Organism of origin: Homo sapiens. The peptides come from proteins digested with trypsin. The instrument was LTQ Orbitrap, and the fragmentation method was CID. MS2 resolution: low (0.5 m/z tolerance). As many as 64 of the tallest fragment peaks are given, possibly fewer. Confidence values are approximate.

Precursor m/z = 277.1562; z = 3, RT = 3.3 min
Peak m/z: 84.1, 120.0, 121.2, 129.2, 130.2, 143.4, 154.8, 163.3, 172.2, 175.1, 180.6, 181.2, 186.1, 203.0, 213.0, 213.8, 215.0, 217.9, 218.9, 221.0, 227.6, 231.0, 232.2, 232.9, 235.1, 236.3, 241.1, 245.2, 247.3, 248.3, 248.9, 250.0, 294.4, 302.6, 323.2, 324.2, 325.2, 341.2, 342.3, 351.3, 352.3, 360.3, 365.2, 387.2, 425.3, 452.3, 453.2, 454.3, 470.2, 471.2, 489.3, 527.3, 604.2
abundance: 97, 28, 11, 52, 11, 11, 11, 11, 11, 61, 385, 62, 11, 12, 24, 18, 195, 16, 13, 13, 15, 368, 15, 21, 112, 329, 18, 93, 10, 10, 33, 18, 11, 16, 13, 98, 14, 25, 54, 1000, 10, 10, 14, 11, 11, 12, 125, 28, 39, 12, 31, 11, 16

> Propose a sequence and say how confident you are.
KPDEGKR (0.99)

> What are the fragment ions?
y_1 175.1; y_3²⁺ 180.6; y_4 489.3; y_4²⁺ 245.2; y_6²⁺ 351.3; b_3 341.2; b_4 470.2; b_3-NH3 324.2; b_4-NH3 453.2; b_4-NH3 M+1 454.3; b_4 M+1 471.2

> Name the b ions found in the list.
b3 and b4.

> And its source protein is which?
Prothrombin (F2, P00734), residues 554 to 560.